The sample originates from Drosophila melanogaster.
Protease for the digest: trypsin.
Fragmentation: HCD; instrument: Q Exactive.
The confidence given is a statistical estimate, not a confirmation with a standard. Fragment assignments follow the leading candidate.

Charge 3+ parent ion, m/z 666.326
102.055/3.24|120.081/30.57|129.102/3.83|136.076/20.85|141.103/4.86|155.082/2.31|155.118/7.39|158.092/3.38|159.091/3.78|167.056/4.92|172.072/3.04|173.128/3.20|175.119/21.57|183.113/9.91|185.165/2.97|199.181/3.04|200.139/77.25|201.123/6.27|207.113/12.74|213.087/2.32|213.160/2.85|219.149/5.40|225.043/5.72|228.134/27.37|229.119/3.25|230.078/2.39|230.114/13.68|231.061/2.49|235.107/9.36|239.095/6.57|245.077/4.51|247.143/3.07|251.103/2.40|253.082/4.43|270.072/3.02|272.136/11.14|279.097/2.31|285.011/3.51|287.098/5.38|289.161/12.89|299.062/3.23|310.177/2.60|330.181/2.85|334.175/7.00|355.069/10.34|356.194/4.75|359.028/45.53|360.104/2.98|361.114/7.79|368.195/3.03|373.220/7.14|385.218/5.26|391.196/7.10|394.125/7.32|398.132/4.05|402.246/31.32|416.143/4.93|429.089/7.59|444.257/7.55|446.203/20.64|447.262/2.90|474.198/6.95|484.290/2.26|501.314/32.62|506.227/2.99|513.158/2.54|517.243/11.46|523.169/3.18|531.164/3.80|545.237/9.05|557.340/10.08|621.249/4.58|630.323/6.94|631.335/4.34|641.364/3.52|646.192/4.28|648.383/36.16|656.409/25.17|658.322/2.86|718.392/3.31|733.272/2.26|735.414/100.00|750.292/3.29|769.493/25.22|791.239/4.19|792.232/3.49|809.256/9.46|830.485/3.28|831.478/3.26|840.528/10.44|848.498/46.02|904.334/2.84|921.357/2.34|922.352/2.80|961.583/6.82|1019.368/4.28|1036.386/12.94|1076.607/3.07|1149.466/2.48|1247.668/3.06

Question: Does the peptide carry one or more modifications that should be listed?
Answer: None to report.

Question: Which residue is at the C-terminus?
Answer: Arginine [R].

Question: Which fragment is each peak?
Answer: y1 (175.119); y2 (289.161); y3 (402.246); y4 (501.314); y5 (648.383); y6 (735.414); y7 (848.498); y8 (961.583); y9 (1076.607); y11 (1247.668); b2 (228.134); b3 (391.196); b4 (506.227); b5 (621.249); b6 (750.292); b8 (921.357); b9 (1036.386); b10 (1149.466); y1-NH3 (158.092); y2-NH3 (272.136); y3-NH3 (385.218); y4-NH3 (484.290); y6-NH3 (718.392); y7-H2O (830.485); y7-NH3 (831.478); b6-NH3 (733.272); b8-NH3 (904.334); b9-NH3 (1019.368); a2 (200.139); int(GN) (172.072); int(LS-CO) (173.128); int(LS-H2O) (183.113); int(VI-CO) (185.165); int(LS) (201.123); int(SF-CO) (207.113); int(VI) (213.160); int(FV-CO) (219.149); int(DL) (229.119); int(ND) (230.078); int(DD) (231.061); int(SF) (235.107); int(DE) (245.077); int(FV) (247.143); int(YD-CO) (251.103); int(YD) (279.097); int(GND) (287.098); int(SFV) (334.175); int(DDE) (360.104); int(YDD) (394.125); int(DEGN) (416.143); int(LSFV) (447.262); int(YDDE) (523.169); immonium E (102.055); immonium F (120.081); immonium Y (136.076)

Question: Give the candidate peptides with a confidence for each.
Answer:
1. NIYDDEGNDLLSFVINR (almost certain)